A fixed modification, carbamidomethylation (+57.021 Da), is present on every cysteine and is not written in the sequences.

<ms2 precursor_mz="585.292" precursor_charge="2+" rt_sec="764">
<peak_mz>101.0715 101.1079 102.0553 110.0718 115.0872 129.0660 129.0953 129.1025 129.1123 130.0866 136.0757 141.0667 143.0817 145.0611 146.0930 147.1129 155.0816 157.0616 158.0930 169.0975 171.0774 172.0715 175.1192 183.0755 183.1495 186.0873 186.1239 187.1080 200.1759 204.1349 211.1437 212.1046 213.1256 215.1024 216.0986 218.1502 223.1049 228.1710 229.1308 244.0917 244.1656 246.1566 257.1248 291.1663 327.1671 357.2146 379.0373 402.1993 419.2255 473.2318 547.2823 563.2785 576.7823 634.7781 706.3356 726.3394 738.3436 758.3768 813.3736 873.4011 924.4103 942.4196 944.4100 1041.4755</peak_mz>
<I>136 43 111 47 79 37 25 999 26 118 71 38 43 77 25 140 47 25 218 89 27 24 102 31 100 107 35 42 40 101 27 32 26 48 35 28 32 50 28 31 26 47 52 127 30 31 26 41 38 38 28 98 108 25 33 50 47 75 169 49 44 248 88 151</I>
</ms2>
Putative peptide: KVESYGSQSGK
Assignment confidence: firm
Modified residues: none
Formula: C49H80N14O19
Calculated monoisotopic mass: 1168.5724 Da
Cleavages seen: 8 of 10
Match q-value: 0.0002
Source protein: Peptidyl-prolyl cis-trans isomerase (D9Q98_005891, A0A9D4TWN5)
Residues: 148-158
Stretches of unproven order: K1-V2, G6-S7
Annotation: imm(Q) = 101.07; a1 = 101.11; imm(E) = 102.06; y1-H2O = 129.10; y1-NH3 = 130.09; imm(Y) = 136.08; y1 = 147.11; y2-H2O = 186.12; y2-NH3 = 187.11; a2 = 200.18; y2 = 204.13; b2-NH3 = 211.14; b2 = 228.17; y3 = 291.17; b3 = 357.21; y4-NH3 = 402.20; y4 = 419.23; y6 = 563.28; prec-NH3²⁺ = 576.78; y7 = 726.34; y8 = 813.37; y9-H2O = 924.41; y9 = 942.42

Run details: Organism of origin: Chlorella vulgaris. Sample conditions: material: whole cells; treatment: spark discharge; extract: pellet; time: directly processed. Digestion of the proteins employed trypsin. How were the spectra acquired? On Q Exactive, using HCD.